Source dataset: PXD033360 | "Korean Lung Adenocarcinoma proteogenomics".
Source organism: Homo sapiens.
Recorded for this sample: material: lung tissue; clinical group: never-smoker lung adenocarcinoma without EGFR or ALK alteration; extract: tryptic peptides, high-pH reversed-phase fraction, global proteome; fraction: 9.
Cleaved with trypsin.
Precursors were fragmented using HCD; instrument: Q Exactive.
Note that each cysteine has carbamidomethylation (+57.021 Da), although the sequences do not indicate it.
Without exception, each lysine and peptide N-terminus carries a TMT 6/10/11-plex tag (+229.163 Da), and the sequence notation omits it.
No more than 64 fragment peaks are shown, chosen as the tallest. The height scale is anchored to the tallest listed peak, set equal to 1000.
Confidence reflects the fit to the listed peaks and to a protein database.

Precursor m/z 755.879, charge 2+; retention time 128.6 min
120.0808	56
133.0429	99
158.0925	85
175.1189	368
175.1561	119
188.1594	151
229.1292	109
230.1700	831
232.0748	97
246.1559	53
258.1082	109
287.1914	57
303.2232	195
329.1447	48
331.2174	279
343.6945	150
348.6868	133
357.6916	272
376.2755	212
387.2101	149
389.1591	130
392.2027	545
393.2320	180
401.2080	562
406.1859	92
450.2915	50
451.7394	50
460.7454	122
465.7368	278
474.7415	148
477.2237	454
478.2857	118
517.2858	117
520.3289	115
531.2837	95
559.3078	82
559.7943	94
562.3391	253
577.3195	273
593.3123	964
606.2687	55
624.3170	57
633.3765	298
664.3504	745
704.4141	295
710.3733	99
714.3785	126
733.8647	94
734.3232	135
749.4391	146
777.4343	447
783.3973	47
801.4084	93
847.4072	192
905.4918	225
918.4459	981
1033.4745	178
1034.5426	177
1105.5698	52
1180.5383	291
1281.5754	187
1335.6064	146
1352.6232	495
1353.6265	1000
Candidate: TFDAIQEACAR
Assignment confidence: firm
Other possibilities: none close
PTMs: only the fixed ones
Formula: C61[13C]4H104N17[15N]O21S
Monoisotopic mass: 1509.7449 Da
Share of listed intensity explained: 52%
Cleavage: one end was not made by the enzyme
Annotation:
m/z 175.12: y1
m/z 246.16: y2
m/z 406.19: y3
m/z 477.22: y4
m/z 606.27: y5
m/z 734.32: y6
m/z 847.41: y7
m/z 918.45: y8
m/z 1033.47: y9
m/z 1180.54: y10
m/z 331.22: b1
m/z 478.29: b2
m/z 593.31: b3
m/z 664.35: b4
m/z 777.43: b5
m/z 905.49: b6
m/z 1034.54: b7
m/z 1105.57: b8
m/z 158.09: y1-NH3
m/z 229.13: y2-NH3
m/z 389.16: y3-NH3
m/z 303.22: a1
m/z 450.29: a2
m/z 749.44: a5
m/z 232.07: internal AC
m/z 258.11: internal QE
m/z 329.14: internal QEA
m/z 120.08: imm F
m/z 133.04: imm C(cam)
m/z 230.17: whole tag